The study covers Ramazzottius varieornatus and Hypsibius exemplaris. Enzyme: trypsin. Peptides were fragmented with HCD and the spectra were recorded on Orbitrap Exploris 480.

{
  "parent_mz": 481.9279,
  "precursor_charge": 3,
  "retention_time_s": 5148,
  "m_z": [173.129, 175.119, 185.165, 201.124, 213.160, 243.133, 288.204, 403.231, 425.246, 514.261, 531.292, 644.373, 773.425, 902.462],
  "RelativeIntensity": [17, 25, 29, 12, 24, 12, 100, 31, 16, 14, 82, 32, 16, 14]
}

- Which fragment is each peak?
  175.12 (y1), 288.20 (y2), 403.23 (y3), 531.29 (y4), 644.37 (y5), 773.43 (y6), 902.46 (y7), 213.16 (b2), 514.26 (y4-NH3), 425.25 (b4-H2O), 185.17 (a2), 173.13 (int TV-CO), 201.12 (int TV), 243.13 (int LE)

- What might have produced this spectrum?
  VLETVEEIQDLR (confidence 99%)

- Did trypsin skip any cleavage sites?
  Count: 0.

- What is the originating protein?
  Spectrin alpha chain (BV898_12492, A0A1W0WDJ5, Hypsibius exemplaris), residues 22 to 33.

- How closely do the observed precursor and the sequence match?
  Taking 481.9278 as the calculated m/z, the error equals +0.1 ppm.